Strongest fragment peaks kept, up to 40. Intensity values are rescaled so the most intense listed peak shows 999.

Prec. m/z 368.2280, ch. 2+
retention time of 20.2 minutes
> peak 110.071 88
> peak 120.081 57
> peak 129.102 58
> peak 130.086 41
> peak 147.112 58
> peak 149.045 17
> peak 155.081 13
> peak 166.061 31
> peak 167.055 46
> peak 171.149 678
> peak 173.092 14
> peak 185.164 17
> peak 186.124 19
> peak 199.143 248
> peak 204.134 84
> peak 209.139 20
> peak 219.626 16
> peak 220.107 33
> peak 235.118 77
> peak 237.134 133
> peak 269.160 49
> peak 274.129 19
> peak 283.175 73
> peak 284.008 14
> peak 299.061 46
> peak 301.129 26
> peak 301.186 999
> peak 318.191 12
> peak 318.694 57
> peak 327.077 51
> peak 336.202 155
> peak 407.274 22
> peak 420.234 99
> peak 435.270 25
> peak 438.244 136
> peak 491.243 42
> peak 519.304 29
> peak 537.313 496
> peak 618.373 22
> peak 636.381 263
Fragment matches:
- y1 +K, 147.112
- y2 +G, 204.134
- y3 +P, 301.186
- y4 +H, 438.244
- y4(2+), 219.626
- y5 +V, 537.313
- y5(2+), 269.160
- y6 +V, 636.381
- y6(2+), 318.694
- b2 +VV, 199.143
- b4 +VH, 435.270
- y1-H2O, 129.102
- y1-NH3, 130.086
- y2-H2O, 186.124
- y3-H2O, 283.175
- y4-H2O, 420.234
- a2, 171.149
- a4, 407.274
- internal PG, 155.081
- internal VH-CO, 209.139
- internal HP, 235.118
- internal VH, 237.134
- internal VVH, 336.202
- immonium H, 110.071
Proposed sequence: VVVHPGK
Conf.: 99%
Formula: C34H58N10O8
Theoretical neutral mass: 734.4439 Da
Error: -3.3 ppm
Bond coverage: 6 of 6
Source protein: Dihydropyrimidinase-related protein 5 (DPYSL5, Q9BPU6)
Organism: Homo sapiens
Neutral mass: 734.441 Da
Order not shown by the fragments: none

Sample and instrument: Taxon: Homo sapiens. The spectra were recorded with HCD fragmentation.